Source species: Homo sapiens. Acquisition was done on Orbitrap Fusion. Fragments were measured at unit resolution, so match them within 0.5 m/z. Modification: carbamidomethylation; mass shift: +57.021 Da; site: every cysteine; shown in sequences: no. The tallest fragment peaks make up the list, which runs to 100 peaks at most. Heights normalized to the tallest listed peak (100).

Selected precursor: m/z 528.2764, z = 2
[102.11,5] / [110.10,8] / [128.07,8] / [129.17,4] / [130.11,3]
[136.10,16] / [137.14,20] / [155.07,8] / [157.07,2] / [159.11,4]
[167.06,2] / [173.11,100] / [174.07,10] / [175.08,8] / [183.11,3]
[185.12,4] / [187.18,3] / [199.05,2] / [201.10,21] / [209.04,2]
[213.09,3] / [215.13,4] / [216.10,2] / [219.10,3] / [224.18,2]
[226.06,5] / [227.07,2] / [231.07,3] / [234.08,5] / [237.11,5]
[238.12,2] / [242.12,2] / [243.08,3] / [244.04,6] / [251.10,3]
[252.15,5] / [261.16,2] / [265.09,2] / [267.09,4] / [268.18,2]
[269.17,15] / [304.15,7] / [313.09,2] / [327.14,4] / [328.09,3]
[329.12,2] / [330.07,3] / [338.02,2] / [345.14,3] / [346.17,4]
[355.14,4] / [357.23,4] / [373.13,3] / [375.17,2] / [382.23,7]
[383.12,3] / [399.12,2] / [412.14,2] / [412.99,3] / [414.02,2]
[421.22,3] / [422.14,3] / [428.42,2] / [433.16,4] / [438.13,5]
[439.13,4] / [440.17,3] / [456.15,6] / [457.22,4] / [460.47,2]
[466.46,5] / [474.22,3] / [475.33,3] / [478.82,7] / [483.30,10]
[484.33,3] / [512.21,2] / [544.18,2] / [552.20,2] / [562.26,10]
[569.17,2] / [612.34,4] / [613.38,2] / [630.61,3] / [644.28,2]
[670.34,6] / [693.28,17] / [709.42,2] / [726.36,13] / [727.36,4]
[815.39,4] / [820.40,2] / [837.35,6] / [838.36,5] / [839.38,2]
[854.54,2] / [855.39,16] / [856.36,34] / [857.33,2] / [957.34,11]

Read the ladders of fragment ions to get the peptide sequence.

The neutral mass of the precursor (m/z 528.2764, 2+) is 1054.538 Da.

The y series goes from the C-terminus, and its starting value is water plus a proton (19.018):
y(n) 155.07: +136.05 = an open gap
y(n) 269.17: +114.10 = N
y(n) 382.23: +113.06 = L/I
y(n) 483.30: +101.07 = T
y(n) 612.34: +129.04 = E
y(n) 726.36: +114.02 = N
y(n) 855.39: +129.03 = E
Going from the last y ion to the whole peptide (MH+): 200.16 = a gap (could be A + E, or L/I + S, or T + V, in either order)

b series, read from the N-terminus, beginning at a proton (1.007):
b2 201.10: +200.09 = a gap (could be A + E, or L/I + S, or T + V, in either order)
b3 330.07: +128.97 = E

Combined: [200.09 Da]ENETLN[136.05 Da]. These steps give only the mass of each gap. L stands for leucine or isoleucine, which have the same mass.

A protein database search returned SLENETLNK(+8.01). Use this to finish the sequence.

200.09 = SL (calculated 200.116)
136.05 = K(+8.01) (calculated 136.109)
Its calculated mass is 1054.539 Da, and the precursor gives 1054.538.

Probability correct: 99%
Annotation: y1-H2O at 137.14, y1 at 155.07, a2 at 173.11, b2-H2O at 183.11, b2 at 201.10, y2-H2O at 251.10, y2-NH3 at 252.15, y2 at 269.17, b3 at 330.07, y3 at 382.23, y4 at 483.30, y4 iso1 at 484.33, y5 at 612.34, y6 at 726.36, y6 iso1 at 727.36, y7-H2O at 837.35, y7 at 855.39